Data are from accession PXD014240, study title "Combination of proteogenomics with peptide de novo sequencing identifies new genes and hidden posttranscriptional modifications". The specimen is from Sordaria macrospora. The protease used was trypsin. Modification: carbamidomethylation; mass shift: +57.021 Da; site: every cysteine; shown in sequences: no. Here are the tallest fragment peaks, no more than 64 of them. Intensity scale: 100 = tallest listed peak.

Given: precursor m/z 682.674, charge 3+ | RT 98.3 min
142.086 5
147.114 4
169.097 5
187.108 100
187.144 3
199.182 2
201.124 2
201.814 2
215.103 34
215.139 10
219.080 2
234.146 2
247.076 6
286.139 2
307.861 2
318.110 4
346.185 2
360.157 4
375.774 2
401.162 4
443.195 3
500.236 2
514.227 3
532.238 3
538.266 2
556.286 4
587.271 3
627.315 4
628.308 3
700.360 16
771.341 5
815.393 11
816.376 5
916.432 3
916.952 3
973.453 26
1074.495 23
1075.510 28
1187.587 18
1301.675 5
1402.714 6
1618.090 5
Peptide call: DVADMLTLLTGTN(deam)LSHESK
Confidence: 99%
PTMs: deamidation on N13; Molecular formula: C86H144N22O33S; Matched intensity: 73%; Bonds covered: 12 of 18; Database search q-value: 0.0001; Source protein: Amidase domain-containing protein (SMACR_07005, A0A8S8ZT19); Location: 326-344; Organism: Sordaria macrospora; Order not fixed by the main ion series: D1-V2, M5-L8, S15-E17
Peak annotations: y1 = 147.114; a2 = 187.108; int LT-CO = 187.144; int LS = 201.124; b2 = 215.103; int LT = 215.139; int DM-CO = 219.080; y2 = 234.146; int DM = 247.076; b3 = 286.139; int ADM = 318.110; int DML = 360.157; b4 = 401.162; y5 = 587.271; y6 = 700.360; y7 = 815.393; y8 = 916.432; y9 = 973.453; y10 = 1074.495; y11 = 1187.587